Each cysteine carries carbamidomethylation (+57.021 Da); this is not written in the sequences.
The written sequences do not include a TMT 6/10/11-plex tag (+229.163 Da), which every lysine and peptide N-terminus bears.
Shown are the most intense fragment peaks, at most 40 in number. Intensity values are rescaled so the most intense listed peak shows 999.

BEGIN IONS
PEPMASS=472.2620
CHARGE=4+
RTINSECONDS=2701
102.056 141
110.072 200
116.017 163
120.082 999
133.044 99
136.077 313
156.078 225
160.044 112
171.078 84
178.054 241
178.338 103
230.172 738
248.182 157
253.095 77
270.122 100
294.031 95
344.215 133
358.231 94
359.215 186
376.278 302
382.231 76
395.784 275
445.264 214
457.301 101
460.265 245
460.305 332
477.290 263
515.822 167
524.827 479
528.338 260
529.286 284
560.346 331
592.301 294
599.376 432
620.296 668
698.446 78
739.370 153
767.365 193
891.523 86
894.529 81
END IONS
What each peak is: 376.278 = y1; 395.784 = y3++; 460.305 = y4++; 524.827 = y5++; 560.346 = y6++; 359.215 = b1; 460.265 = b2; 620.296 = b3; 767.365 = b4; 515.822 = y5-H2O++; 592.301 = a3; 739.370 = a4; 102.056 = imm E; 120.082 = imm F; 133.044 = imm C(cam); 230.172 = tag ion
Proposed peptide: ETCFAEEGKK
Probability: 0.99
Also possible: nothing close
PTMs: only the fixed ones; Molecular formula: C74[13C]12H139N16[15N]3O25S; Mass error: -1.8 ppm; Bond coverage: 8 of 9; Taxon: Homo sapiens; Order not shown by the fragments: G8-K9

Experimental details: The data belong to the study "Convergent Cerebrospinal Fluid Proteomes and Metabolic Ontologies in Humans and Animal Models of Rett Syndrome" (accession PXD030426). Species in the dataset: Homo sapiens and Rattus norvegicus. Proteins were proteolysed with trypsin. Mass spectrometer: Orbitrap Fusion Lumos. Fragmentation method: HCD.